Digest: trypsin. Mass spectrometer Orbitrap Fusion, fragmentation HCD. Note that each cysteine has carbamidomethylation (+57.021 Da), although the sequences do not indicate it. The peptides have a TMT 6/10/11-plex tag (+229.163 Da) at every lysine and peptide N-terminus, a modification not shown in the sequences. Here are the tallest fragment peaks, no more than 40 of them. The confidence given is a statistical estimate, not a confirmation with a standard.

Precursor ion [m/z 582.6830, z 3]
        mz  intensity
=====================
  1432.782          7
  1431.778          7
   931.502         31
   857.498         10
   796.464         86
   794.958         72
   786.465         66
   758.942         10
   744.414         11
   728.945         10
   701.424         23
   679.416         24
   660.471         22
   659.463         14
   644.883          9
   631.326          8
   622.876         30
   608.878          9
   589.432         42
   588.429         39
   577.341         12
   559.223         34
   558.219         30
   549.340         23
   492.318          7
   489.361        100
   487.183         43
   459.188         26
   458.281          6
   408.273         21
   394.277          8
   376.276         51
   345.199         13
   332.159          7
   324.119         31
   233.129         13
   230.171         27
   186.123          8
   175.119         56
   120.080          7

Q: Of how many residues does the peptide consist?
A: 11 residues.

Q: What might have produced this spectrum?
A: DIKPANFLVDR, probability 0.99

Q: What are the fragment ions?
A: 120.080: imm(F), 175.119: y1, 230.171: cleaved tag, 345.199: b1, 408.273: b3++, 458.281: b2, 492.318: b5++, 549.340: b6++, 622.876: b7++, 644.883: y9++, 679.416: b8++, 701.424: y10++, 728.945: b9++, 786.465: b10++, 931.502: y8

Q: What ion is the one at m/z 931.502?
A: The annotation at m/z 931.502 is y8, which stands for the last 8 residues (PANFLVDR), charge 1+.